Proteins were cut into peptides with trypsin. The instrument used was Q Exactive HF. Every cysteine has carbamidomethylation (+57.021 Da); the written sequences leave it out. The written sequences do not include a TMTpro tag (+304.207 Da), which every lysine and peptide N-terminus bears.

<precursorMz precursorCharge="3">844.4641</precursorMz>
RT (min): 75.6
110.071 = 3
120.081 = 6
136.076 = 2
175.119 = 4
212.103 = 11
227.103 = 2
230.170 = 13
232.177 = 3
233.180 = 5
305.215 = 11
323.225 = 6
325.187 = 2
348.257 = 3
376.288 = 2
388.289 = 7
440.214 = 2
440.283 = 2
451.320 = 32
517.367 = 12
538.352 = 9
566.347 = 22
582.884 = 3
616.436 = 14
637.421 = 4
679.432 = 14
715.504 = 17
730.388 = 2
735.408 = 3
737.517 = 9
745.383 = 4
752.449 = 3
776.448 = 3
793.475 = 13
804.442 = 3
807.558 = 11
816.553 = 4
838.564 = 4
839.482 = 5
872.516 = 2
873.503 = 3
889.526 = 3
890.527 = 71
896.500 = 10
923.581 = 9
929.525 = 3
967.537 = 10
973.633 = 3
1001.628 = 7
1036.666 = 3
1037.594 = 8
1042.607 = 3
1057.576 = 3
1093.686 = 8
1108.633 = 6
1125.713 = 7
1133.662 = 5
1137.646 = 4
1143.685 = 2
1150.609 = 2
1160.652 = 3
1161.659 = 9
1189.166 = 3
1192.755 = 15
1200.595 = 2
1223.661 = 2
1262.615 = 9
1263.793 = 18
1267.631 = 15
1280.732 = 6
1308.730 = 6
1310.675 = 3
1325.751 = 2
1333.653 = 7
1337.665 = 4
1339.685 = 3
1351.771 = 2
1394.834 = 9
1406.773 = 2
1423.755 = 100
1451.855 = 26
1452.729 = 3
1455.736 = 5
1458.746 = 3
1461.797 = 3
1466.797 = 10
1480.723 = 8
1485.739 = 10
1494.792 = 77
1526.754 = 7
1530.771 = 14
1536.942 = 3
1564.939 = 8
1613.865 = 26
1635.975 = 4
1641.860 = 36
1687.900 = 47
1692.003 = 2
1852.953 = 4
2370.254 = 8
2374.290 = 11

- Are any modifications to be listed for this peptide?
  The answer is no.

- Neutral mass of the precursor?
  2530.370 Da, obtained as 3 × (m/z − 1.00728).

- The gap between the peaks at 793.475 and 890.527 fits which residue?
  The gap equals 97.052 and corresponds to proline (P), which has a residue mass of 97.053.

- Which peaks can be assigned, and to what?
  451.320 -> y1 | 566.347 -> y2 | 679.432 -> y3 | 793.475 -> y4 | 890.527 -> y5 | 1037.594 -> y6 | 1108.633 -> y7 | 1223.661 -> y8 | 1530.771 -> y10 | 737.517 -> b1 | 838.564 -> b2 | 1001.628 -> b3 | 1161.659 -> b4 | 1308.730 -> b5 | 1423.755 -> b6 | 1494.792 -> b7 | 1641.860 -> b8 | 1852.953 -> b10 | 776.448 -> y4-17 | 872.516 -> y5-18 | 873.503 -> y5-17 | 973.633 -> a3 | 1133.662 -> a4 | 1280.732 -> a5 | 1466.797 -> a7 | 1613.865 -> a8 | 212.103 -> int(PN) | 325.187 -> int(PNI) | 440.214 -> int(PNID) | 120.081 -> imm. F | 136.076 -> imm. Y | 305.215 -> tag ion

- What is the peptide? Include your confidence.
  1) KTYCFDAFPNIDK: 99%

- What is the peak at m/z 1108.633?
  Assignment for m/z 1108.633: y7, i.e. the last 7 residues (AFPNIDK), charge 1+.